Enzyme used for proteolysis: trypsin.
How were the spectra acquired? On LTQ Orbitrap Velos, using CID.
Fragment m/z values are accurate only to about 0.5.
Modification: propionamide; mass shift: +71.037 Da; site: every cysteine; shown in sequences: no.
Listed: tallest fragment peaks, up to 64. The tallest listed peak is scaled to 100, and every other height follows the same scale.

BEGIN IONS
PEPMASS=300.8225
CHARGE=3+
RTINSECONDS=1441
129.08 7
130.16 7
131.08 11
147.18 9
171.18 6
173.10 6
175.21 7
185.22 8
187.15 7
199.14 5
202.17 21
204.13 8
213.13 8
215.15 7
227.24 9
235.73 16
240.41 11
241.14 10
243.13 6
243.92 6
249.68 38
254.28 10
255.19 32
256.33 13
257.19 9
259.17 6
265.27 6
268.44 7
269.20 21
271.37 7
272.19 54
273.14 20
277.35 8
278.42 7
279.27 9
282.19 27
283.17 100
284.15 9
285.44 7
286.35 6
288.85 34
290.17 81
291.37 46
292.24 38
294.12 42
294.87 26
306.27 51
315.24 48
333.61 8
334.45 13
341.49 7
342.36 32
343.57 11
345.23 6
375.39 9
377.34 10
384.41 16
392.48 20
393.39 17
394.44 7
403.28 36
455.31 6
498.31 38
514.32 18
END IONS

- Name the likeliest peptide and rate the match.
  DRPELDR, probability 99%

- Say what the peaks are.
  y2+: 290.17
b2+: 272.19
b5++: 306.27
y5++: 315.24
b4+: 498.31
b4++: 249.68
y3+: 403.28
y1+: 175.21